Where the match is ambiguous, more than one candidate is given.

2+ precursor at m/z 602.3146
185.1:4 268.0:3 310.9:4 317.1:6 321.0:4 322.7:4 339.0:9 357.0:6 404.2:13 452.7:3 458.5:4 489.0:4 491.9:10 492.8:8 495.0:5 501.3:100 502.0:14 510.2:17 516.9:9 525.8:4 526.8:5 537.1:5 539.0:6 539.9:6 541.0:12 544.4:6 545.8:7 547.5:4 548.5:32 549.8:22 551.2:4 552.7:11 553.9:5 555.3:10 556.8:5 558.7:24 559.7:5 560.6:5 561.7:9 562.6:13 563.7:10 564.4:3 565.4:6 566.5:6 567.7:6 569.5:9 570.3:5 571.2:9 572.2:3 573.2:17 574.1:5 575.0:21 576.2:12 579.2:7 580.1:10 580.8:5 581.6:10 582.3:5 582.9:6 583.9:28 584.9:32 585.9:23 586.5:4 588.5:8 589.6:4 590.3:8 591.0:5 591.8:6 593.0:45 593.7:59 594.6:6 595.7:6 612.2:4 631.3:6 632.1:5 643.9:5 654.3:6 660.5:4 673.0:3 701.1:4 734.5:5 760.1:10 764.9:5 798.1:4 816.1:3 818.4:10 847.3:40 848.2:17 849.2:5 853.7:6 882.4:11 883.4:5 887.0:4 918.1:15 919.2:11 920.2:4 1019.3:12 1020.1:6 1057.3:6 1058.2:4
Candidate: SPTASENLSAVK (confidence 0.99)
Mods: none | Monoisotopic mass: 1202.6143 Da | Precursor error: +0.3 ppm | Bond coverage: 9 of 11 | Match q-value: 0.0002 | Order taken from the database: N7-L8, A10-V11
Ions assigned:
317.1 → y3
404.2 → y4
631.3 → y6
760.1 → y7
847.3 → y8
918.1 → y9
1019.3 → y10
510.2 → y10^2
558.7 → y11^2
357.0 → b4
573.2 → b6
1057.3 → b11
501.3 → y10-18^2
268.0 → b3-18
339.0 → b4-18
593.0 → prec-18^2
574.1 → b6 isotope
848.2 → y8 isotope
919.2 → y9 isotope
1020.1 → y10 isotope
1058.2 → b11 isotope

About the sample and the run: The protease here was trypsin. Fragmentation was carried out by CID. Fragments were measured at unit resolution, so match them within 0.5 m/z.